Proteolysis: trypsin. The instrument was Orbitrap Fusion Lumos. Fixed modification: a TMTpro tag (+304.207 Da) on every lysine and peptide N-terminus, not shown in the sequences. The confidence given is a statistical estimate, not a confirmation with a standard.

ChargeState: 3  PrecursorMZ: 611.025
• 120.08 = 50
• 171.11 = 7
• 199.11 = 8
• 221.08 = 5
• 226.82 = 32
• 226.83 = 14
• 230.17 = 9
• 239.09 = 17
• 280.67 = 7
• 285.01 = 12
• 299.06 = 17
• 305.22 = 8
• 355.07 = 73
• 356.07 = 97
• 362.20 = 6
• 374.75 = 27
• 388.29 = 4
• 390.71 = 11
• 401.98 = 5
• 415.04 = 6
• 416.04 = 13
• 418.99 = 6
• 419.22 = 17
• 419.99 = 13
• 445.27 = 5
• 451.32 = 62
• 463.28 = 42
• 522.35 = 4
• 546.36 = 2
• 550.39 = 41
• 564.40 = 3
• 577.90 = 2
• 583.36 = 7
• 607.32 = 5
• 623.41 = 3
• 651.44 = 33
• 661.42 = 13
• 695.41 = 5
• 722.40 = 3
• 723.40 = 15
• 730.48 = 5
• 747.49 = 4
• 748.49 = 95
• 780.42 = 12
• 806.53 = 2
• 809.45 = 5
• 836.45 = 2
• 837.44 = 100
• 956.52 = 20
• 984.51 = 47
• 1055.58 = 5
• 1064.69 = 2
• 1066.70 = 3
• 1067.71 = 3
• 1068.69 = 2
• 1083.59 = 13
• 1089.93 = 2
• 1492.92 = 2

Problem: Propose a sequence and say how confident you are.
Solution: GTPYGGFVPTVK [0.99]

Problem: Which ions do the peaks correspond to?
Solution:
b6	837.44
y4	748.49
y1	451.32
imm F	120.08
b7	984.51
b2	463.28
y2	550.39
y3	651.44
y4++	374.75
a7	956.52
b4	723.40
b8	1083.59
b5	780.42
int(TP)	199.11
whole tag	305.22
int(TP-CO)	171.11
y4-H2O	730.48
a4	695.41
b2-H2O	445.27
a8	1055.58
a6	809.45

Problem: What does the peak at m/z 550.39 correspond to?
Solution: At m/z 550.39 the ion is y2, which denotes the last 2 residues (VK), charge 1+.

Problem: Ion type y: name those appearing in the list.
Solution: y1, y2, y3 and y4.

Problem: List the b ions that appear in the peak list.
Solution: b2, b4, b5, b6, b7 and b8.